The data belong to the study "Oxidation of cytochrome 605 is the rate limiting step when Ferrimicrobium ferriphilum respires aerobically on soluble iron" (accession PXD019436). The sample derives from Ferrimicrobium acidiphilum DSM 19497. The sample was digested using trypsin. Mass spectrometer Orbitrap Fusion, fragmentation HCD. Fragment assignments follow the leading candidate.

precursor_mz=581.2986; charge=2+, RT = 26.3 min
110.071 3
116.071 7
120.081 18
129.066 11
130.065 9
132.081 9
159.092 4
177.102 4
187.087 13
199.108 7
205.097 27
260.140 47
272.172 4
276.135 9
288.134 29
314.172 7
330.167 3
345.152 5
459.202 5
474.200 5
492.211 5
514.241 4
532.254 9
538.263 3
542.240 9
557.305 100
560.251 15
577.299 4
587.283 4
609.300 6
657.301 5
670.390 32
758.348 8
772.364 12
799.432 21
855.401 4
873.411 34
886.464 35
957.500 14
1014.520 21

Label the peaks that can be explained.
[(272.172, "y2"), (557.305, "y5"), (670.390, "y6"), (799.432, "y7"), (886.464, "y8"), (957.500, "y9"), (1014.520, "y10"), (205.097, "b2"), (276.135, "b3"), (492.211, "b5"), (187.087, "b2-H2O"), (345.152, "b4-H2O"), (474.200, "b5-H2O"), (587.283, "b6-H2O"), (177.102, "a2"), (129.066, "internal GA"), (199.108, "internal PT"), (330.167, "internal SEL"), (120.081, "F immonium")]

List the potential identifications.
FGASELPTSPR (confident, 99%)
Another precursor seems to contribute: TWTYASHPTP, 2+, precursor 580.77. Ions: y1 116.071, b2 288.134, y3 314.172, y5 538.263, y6 609.300, y7 772.364, y8 873.411